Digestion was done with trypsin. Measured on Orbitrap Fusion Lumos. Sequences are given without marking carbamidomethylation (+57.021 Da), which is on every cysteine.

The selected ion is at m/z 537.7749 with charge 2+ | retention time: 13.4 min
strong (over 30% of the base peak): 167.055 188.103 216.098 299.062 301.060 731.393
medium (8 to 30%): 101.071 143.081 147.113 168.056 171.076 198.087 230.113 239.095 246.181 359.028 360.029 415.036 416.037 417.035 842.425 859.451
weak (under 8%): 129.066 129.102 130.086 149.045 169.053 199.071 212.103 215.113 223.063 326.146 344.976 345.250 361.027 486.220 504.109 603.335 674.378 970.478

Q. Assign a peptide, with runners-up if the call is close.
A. NTQGAEEVVK (secure)

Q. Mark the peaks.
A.
- a2, 188.103
- b2, 216.098
- y7, 731.393
- y1, 147.113
- imm Q, 101.071
- y2, 246.181
- y8-NH3, 842.425
- y8, 859.451
- b2-H2O, 198.087
- b3-H2O, 326.146
- y1-H2O, 129.102
- y1-NH3, 130.086
- y3, 345.250
- y5, 603.335
- b2-NH3, 199.071
- y6, 674.378

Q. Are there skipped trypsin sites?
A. None were missed.

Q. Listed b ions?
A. b2.